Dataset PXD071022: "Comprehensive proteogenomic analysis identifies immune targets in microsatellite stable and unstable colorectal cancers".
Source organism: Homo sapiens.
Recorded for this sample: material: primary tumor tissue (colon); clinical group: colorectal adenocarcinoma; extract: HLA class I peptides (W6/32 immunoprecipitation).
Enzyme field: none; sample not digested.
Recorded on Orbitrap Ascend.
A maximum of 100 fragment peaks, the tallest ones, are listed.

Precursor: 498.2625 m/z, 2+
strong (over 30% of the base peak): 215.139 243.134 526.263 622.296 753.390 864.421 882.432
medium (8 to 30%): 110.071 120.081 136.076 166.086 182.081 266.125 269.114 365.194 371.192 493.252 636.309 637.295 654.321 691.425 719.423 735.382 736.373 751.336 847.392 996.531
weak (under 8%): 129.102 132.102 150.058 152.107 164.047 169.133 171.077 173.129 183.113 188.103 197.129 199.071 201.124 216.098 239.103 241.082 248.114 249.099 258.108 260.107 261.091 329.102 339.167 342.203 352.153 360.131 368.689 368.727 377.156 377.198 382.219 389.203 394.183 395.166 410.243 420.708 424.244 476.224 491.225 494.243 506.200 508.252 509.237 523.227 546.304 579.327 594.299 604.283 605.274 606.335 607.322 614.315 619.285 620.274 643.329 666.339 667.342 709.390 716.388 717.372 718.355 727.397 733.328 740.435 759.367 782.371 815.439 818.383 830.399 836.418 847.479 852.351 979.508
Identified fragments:
215.139 → a2
753.390 → y6
243.134 → b2
882.432 → y7
526.263 → y4
864.421 → b7
266.125 → internal QH
365.194 → internal VQH
493.252 → internal VQHQ
637.295 → y5-NH3
654.321 → y5
735.382 → b6
371.192 → y3-H2O
636.309 → y5-H2O
110.071 → immonium H
847.392 → b7-NH3
395.166 → internal HQE
377.156 → internal HQE-H2O
718.355 → b6-NH3
132.102 → y1
717.372 → b6-H2O
607.322 → b5
258.108 → internal QE
394.183 → internal QHQ
509.237 → y4-NH3
523.227 → internal QHQE
368.689 → y6-NH3(2+)
389.203 → y3
342.203 → b3
508.252 → y4-H2O
579.327 → a5
377.198 → y6(2+)
Best hit: LEVQHQEL
Match confidence: firm, 99%
Molecular formula: C43H70N12O15; Cleavages seen: 7 of 7; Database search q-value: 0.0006; Protein match: Unconventional myosin-VIIb (MYO7B, Q6PIF6); Taxon: Homo sapiens; Residues whose order the peaks leave open: none